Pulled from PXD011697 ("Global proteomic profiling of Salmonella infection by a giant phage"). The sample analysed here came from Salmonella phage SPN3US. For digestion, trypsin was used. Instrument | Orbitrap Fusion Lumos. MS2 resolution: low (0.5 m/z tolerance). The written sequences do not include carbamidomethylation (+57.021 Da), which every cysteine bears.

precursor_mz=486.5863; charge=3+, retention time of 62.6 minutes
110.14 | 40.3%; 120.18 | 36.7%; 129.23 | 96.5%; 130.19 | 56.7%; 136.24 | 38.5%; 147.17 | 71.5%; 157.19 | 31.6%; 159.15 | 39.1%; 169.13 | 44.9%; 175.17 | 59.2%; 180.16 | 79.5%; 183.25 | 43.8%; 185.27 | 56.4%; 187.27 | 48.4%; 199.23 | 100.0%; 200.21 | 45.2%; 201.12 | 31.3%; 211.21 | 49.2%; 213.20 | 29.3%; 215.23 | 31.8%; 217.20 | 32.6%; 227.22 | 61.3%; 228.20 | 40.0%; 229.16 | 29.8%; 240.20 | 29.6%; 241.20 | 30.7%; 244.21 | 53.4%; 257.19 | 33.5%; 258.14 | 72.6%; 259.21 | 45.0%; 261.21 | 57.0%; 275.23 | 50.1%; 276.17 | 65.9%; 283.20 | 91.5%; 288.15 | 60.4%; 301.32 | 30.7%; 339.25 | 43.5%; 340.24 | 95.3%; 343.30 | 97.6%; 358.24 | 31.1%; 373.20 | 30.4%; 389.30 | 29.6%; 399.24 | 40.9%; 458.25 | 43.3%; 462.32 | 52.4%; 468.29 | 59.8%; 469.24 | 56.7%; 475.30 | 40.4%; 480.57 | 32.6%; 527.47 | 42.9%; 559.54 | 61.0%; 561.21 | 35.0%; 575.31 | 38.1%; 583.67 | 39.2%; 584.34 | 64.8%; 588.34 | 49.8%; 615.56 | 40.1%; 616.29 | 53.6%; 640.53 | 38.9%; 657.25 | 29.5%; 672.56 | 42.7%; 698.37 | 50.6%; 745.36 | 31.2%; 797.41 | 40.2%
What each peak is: {"y_1": 147.17, "y_2": 276.17, "y_3": 462.32, "y_4": 561.21, "y_5": 698.37, "y_6": 797.41, "y_6 2+": 399.24, "b_2": 261.21, "H immonium": 110.14, "W immonium": 159.15}
Proposed peptide: IM[+15.9949]TDAIVHVWEK
ID confidence: firm, 99%
Modified residues: oxidation on M2
Calculated monoisotopic mass: 1456.7384 Da
Precursor error: -0.9 ppm
Explained intensity: 16%
Measured neutral mass: 1456.737 Da